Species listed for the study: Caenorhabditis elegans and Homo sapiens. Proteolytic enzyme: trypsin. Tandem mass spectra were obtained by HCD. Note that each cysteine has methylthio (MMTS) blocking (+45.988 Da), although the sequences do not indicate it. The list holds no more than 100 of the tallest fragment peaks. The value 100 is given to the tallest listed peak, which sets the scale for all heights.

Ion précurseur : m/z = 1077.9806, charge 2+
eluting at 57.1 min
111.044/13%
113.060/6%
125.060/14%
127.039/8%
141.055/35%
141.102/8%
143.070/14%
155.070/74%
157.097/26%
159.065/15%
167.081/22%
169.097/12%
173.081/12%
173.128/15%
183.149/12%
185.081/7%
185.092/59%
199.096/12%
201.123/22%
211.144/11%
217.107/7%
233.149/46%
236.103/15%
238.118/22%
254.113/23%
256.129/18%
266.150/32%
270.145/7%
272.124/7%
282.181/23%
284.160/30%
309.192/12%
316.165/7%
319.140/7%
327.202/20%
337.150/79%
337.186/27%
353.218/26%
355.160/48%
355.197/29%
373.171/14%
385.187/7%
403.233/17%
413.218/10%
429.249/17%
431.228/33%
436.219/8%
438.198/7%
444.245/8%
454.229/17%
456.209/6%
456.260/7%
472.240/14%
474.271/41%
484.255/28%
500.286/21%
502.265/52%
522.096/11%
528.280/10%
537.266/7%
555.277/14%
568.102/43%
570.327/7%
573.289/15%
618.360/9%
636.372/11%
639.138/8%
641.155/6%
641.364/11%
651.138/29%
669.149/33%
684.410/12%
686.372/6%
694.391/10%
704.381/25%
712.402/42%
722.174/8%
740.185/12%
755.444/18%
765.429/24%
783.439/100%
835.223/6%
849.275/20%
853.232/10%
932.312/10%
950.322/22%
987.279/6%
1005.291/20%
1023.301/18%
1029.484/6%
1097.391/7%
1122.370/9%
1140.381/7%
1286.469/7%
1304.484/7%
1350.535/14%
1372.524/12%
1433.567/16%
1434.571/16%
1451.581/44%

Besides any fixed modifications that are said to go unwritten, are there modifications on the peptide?
The answer is no.

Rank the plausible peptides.
APSVFPLAPCCGDTPSSTVTL (0.99)

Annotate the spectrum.
b8 = 783.439, b5 = 502.265, y2 = 233.149, b14 = 1451.581, PCCGD internal = 568.102, b7 = 712.402, a5 = 474.271, PCCGDT internal = 669.149, PSVF internal = 431.228, PSV-H2O internal = 266.150, PSV internal = 284.160, b4 = 355.197, b5-H2O = 484.255, b4-H2O = 337.186, y7 = 704.381, b8-H2O = 765.429, PSS-H2O internal = 254.113, PLA internal = 282.181, b3-H2O = 238.118, a4 = 327.202, b3 = 256.129, a8 = 755.444, FPLA internal = 429.249, b14-H2O 13C = 1434.571, b14-H2O = 1433.567, PSSTVT internal = 573.289, PSSTV internal = 472.240, b13 = 1350.535, TPSS internal = 373.171, a7 = 684.410, y13 = 1372.524, b2 = 169.097, PSVFPL internal = 641.364, b7-H2O = 694.391, PSVFP internal = 528.280, a2 = 141.102, PSS internal = 272.124, b10 = 1029.484, y7-H2O = 686.372